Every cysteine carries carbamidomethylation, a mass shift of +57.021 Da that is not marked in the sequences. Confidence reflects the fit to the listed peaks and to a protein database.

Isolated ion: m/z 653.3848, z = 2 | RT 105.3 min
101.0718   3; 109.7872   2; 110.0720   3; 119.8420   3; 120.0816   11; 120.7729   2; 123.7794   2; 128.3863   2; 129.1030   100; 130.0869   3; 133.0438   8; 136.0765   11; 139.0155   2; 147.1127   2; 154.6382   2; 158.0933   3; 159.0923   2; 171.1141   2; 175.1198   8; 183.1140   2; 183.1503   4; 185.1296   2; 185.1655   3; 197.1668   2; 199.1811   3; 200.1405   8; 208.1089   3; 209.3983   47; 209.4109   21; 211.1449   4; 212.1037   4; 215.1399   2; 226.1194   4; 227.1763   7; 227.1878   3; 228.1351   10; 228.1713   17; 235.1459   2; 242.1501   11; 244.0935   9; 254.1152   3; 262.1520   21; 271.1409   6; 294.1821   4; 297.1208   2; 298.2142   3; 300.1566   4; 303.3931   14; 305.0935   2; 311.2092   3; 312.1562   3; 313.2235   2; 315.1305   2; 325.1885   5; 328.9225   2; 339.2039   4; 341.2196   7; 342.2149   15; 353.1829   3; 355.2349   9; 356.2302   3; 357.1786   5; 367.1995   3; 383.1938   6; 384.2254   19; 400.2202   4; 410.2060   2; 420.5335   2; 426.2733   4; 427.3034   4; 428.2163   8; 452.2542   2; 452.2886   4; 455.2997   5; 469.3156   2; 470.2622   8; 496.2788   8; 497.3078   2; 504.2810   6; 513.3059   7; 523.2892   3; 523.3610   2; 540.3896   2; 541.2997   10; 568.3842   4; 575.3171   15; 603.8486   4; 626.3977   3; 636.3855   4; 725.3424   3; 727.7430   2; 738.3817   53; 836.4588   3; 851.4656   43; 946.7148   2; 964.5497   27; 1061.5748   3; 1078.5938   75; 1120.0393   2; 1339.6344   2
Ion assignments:
136.0765	imm Y
158.0933	y1-NH3
175.1198	y1
211.1449	b2-NH3
228.1713	b2
262.1520	y2
325.1885	b3-NH3
341.2196	internal-NLI
342.2149	b3
356.2302	internal-KNL
427.3034	a4
455.2997	b4
469.3156	internal-KNLI
504.2810	y4
540.3896	a5
568.3842	b5
575.3171	y5
603.8486	y10++
738.3817	y6
851.4656	y7
964.5497	y8
1061.5748	y9-NH3
1078.5938	y9
Peptide call: VKNLIYALESR, probability 0.99
Elemental formula: C59H100N16O17
Calculated mass: 1304.7452 Da
Error: +7.5 ppm
Backbone bonds with an ion: 9 of 10
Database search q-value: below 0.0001
Neutral mass: 1304.755 Da

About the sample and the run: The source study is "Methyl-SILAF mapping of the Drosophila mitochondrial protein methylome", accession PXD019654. The sample was obtained from Drosophila melanogaster. The enzyme used for digestion was trypsin. Ions fragmented via HCD.